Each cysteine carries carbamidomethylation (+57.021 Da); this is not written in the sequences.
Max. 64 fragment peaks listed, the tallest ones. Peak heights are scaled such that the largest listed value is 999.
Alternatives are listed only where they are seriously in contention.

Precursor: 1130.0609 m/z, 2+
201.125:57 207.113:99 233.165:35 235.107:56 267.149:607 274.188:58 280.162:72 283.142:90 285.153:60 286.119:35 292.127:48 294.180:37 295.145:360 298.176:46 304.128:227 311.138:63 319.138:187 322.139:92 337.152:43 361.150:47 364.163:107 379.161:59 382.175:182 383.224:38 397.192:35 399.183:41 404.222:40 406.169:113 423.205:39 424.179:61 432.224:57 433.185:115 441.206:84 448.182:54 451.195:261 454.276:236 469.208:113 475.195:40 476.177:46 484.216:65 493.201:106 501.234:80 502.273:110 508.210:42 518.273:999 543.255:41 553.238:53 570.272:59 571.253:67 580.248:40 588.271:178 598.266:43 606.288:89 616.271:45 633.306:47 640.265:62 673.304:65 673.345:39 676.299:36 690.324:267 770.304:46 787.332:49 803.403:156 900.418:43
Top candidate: FFSSFGNLSSPTAILGN[+0.9840]PM[+15.9949]VR - 85%; alternatively FFSSFGNLSSPTAILGN[+0.9840]P[+15.9949]MVR - 10%
Modified residues: deamidation on N17 and oxidation on M19
Chemical formula: C102H155N25O31S
Share of listed intensity explained: 69%
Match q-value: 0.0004
Residues whose order the peaks leave open: S9-I14, P18-M19, V20-R21
Assigned peaks (best match): y2+ (274.188), y4+ (518.273), y5+ (633.306), y6+ (690.324), y7+ (803.403), b2+ (295.145), b3+ (382.175), b4+ (469.208), b5+ (616.271), b6+ (673.304), b7+ (787.332), b8+ (900.418), y4-CH4SO+ (454.276), b3-H2O+ (364.163), b4-H2O+ (451.195), b5-H2O+ (598.266), b7-NH3+ (770.304), a2+ (267.149), internal LS (201.125), internal FS-CO (207.113), internal FS (235.107), internal GNL (285.153), internal SFG (292.127), internal FSS-H2O (304.128), internal FGN (319.138), internal FSS (322.139), internal SSFG (379.161), internal SFGN (406.169), internal FGNL (432.224)

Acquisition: Sample conditions: extract: tryptic peptide digest. The peptides come from proteins digested with trypsin. These spectra were measured on timsTOF HT.